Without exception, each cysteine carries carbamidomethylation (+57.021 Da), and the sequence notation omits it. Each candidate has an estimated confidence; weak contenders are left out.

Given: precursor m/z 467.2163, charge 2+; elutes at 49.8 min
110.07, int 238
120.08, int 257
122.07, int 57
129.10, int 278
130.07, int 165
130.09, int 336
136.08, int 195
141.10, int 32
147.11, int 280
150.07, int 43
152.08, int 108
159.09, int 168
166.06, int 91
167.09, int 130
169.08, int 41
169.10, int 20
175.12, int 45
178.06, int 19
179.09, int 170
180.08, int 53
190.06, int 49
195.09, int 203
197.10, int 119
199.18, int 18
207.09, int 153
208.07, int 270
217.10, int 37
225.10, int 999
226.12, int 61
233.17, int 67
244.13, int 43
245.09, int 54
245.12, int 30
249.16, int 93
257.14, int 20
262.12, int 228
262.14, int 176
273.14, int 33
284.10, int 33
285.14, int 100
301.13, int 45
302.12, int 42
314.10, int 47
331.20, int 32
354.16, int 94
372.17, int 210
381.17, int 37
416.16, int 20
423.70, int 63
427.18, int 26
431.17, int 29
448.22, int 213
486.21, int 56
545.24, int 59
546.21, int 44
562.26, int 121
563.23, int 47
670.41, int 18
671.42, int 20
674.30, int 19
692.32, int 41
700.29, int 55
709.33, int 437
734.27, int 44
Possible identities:
* SHFNWDK | confident, 99%
Modifications: none
Theoretical neutral mass: 932.4141 Da
Protein match: E3 ubiquitin-protein ligase ARIH1 (ARIH1, Q9Y4X5)
Neutral mass: 932.418 Da
Explained peaks:
225.10  b2
709.33  y5
130.09  y1-NH3
147.11  y1
129.10  y1-H2O
120.08  immonium F
110.07  immonium H
262.12  internal FN
448.22  y3
372.17  b3
262.14  y2
159.09  immonium W
207.09  b2-H2O
562.26  y4
197.10  a2
285.14  internal HF
354.16  b3-H2O
423.70  y6^2+
545.24  y4-NH3
486.21  b4
563.23  internal FNWD
301.13  internal NW
244.13  y2-H2O
302.12  internal WD
273.14  internal NW-CO
245.12  y2-NH3
416.16  internal NWD
257.14  internal HF-CO

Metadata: Sampled organism(s): Homo sapiens. The spectra were recorded with HCD fragmentation.